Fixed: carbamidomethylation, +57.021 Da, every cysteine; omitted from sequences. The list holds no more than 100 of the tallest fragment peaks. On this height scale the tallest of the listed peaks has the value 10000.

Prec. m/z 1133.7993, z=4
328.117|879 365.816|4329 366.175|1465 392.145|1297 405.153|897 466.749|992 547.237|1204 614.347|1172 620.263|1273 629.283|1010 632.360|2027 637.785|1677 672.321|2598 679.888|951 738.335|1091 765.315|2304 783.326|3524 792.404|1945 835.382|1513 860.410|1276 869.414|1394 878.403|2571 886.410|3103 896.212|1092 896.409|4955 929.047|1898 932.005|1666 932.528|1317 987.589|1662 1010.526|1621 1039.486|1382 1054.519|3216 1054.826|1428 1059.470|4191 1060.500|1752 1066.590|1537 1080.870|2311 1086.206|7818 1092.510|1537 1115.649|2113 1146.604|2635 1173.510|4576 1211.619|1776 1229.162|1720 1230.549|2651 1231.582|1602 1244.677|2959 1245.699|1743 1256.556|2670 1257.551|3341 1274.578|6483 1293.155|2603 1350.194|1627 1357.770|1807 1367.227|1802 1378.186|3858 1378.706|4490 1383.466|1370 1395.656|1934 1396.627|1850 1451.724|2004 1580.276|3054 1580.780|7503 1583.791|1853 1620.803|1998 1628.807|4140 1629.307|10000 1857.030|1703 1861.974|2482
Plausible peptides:
1. IHDENSSLYNTPPCFGIYM(ox)CGLVFDDLLEQGGLKEVEKK | 0.90
PTMs: oxidation on M19
Error: +6.5 ppm
Intensity explained: 34%
Precursor neutral mass: 4531.168 Da
Labelled peaks: 1274.58 (b11) | 896.41 (b8) | 1173.51 (b10) | 1059.47 (b9) | 783.33 (b7) | 1257.55 (b11-NH3) | 1054.52 (y27+++) | 1244.68 (y11) | 1256.56 (b11-H2O) | 672.32 (int(PPCFGI)) | 878.40 (b8-H2O) | 765.32 (b7-H2O) | 1115.65 (y10) | 632.36 (y5) | 1620.80 (y28-H2O++) | 1357.77 (y12) | 637.79 (b11++) | 987.59 (y9) | 366.18 (b3) | 614.35 (y5-H2O) | 629.28 (b11-NH3++)

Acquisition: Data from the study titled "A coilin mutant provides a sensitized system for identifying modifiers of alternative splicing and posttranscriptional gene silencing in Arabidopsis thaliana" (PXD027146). Taxonomy: Arabidopsis thaliana. Sample details: strain: Col-0; material: seedlings; time: 2 weeks old. The proteins were cleaved with trypsin. Instrument: Q Exactive; fragmentation: HCD.